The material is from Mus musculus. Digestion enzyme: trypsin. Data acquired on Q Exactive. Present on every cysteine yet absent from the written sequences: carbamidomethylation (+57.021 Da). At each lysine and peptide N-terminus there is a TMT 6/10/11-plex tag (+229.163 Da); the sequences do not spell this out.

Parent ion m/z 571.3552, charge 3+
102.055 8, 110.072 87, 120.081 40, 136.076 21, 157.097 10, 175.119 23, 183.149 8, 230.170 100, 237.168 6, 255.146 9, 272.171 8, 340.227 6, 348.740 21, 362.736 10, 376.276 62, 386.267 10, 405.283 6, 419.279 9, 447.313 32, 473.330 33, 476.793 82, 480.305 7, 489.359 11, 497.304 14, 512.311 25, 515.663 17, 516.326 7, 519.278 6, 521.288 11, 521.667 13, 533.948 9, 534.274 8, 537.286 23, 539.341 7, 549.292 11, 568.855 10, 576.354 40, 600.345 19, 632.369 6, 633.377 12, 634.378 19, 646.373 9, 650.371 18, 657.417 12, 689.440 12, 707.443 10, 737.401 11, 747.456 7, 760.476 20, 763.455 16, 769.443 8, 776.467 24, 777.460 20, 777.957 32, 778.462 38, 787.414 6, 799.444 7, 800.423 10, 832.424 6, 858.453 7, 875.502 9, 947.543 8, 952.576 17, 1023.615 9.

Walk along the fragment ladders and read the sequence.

The precursor at m/z 571.3552, charge 3+, has a neutral mass of 1711.044 Da.

y ladder, read from the C-terminal end, beginning with water plus a proton (19.018):
y1 376.276: +357.258 = K(+229.16)
y2 447.313: +71.037 = A
y3 576.354: +129.041 = E
y4 689.440: +113.086 = L/I
y5 760.476: +71.036 = A
y6 875.502: +115.026 = D
From the last y ion to the whole peptide (MH+): 836.55 = unidentified residues

b-ion series, N-terminus onward, starting at 1.007 (a proton):
b1 386.267: +385.260 = R with the terminal +229.16
b? 952.576: +566.309 = unidentified residues
b? 1023.615: +71.039 = A

Across the two ladders, b 386.267 to the complement of y 875.502: 451.29 = unidentified residues

Putting the steps together: R<gap 451.29>DALEAK. This is not a full sequence. Leu and Ile weigh the same, so both are written L.

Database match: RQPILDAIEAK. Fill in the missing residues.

The gap of 451.29 is QPIL, calculated 451.279.
The whole peptide comes to 1711.040 Da, against 1711.044 measured.

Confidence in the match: very high
Ion assignments: immonium E at 102.055, whole tag at 230.170, b(4)++ at 362.736, y(1)+ at 376.276, b(1)+ at 386.267, b(5)++ at 419.279, y(2)+ at 447.313, b(6)++ at 476.793, b(2)-NH3+ at 497.304, b(7)++ at 512.311, b(8)++ at 568.855, y(3)+ at 576.354, b(9)++ at 633.377, y(4)+ at 689.440, b(4)-NH3+ at 707.443, y(5)+ at 760.476, y(6)+ at 875.502, b(6)+ at 952.576, b(7)+ at 1023.615